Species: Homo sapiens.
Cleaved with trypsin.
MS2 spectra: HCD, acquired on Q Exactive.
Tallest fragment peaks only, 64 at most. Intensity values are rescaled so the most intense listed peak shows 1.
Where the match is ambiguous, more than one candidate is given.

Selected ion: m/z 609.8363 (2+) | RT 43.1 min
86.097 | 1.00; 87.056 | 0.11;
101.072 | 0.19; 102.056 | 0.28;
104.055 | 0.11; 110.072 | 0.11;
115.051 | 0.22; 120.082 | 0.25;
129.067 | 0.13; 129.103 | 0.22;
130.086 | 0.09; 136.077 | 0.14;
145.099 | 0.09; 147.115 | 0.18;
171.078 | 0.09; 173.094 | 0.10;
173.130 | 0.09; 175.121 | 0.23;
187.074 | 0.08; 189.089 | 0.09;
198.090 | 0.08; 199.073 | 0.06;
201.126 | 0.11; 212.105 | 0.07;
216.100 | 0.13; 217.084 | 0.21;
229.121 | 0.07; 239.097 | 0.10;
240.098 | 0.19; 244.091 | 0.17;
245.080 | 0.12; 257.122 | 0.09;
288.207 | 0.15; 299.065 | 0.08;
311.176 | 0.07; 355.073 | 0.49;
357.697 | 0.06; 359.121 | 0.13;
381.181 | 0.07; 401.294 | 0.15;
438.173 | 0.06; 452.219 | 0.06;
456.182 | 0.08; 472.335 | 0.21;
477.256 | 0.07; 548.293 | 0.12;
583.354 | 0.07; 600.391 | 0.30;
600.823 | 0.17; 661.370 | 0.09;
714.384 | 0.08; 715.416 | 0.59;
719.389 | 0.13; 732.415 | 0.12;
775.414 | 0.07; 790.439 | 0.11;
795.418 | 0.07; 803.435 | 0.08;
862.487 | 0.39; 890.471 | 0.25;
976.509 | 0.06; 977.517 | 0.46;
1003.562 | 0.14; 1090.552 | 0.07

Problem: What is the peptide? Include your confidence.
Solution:
1. QSLSAAIAAMQK: confident, 99%

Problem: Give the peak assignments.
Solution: 86.097 = L/I immonium | 101.072 = a1+ | 104.055 = M immonium | 129.103 = y1-H2O+ | 130.086 = y1-NH3+ | 147.115 = y1+ | 198.090 = b2-H2O+ | 199.073 = b2-NH3+ | 216.100 = b2+ | 311.176 = b3-H2O+ | 477.256 = y4+ | 548.293 = y5+ | 600.823 = p-H2O++ | 661.370 = y6+ | 732.415 = y7+ | 803.435 = y8+ | 890.471 = y9+ | 1003.562 = y10+

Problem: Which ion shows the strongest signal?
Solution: The ion L/I immonium accounts for m/z 86.097: the immonium ion of leucine or isoleucine.

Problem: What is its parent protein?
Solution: Matrix metalloproteinase-14 (MMP14, P50281), residues 59 to 70.